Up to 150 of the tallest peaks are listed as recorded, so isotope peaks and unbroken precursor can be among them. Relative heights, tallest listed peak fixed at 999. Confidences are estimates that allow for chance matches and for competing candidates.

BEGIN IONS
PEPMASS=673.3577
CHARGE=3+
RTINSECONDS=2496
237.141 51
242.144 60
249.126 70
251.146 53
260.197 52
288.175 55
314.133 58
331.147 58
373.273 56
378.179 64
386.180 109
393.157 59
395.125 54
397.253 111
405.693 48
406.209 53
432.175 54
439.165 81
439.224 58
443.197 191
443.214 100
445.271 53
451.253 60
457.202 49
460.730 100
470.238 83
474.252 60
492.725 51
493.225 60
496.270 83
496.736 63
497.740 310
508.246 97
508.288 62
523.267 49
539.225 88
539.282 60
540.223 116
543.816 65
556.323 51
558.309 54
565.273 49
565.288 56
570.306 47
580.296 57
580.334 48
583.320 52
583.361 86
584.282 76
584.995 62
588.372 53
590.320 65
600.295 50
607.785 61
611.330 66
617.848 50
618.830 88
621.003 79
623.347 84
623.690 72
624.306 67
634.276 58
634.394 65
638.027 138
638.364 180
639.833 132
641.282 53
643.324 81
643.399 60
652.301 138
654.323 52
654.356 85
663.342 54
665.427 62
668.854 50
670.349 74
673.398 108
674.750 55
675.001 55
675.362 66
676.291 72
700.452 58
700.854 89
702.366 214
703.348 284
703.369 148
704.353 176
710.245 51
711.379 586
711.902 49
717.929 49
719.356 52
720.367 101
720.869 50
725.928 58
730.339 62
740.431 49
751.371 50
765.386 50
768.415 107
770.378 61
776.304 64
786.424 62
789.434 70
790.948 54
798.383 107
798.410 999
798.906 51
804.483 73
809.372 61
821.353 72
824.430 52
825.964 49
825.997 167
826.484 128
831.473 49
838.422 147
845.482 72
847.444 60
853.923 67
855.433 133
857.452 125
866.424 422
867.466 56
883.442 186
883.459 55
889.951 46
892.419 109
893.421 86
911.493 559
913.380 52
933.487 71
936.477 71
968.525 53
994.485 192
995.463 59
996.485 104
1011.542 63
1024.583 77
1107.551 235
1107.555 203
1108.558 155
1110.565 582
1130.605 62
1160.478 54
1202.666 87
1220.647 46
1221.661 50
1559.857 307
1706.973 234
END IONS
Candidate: TFH(cam)IFYQLLSGAGEHLK (prob. 50%); else (cam)-TFHIFYQLLSGAGEHLK (prob. 20%)
The fragments leave the site open.
Precursor neutral mass: 2017.051 Da
Identified fragments for the first candidate: 260.197 y2, 397.253 y3, 583.320 y5, 654.356 y6, 711.379 y7, 798.410 y8, 911.493 y9, 1024.583 y10, 249.126 b2, 443.197 b3, 703.348 b5, 866.424 b6, 994.485 b7, 497.740 b7^2, 1107.555 b8, 1220.647 b9, 936.477 b16^2, 508.288 y4-18, 675.362 a5, 838.422 a6, 704.353 b5 isotope, 1108.558 b8 isotope

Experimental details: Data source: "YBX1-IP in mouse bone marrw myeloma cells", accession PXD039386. Species: Mus musculus. Experimental condition: material: bone marrow myeloma cells; treatment: immunoprecipitation with anti-YBX1 antibody; extract: YBX1 immunoprecipitate, in-gel trypsin digest. Protein cleavage by trypsin. Setup: Q Exactive HF, CID.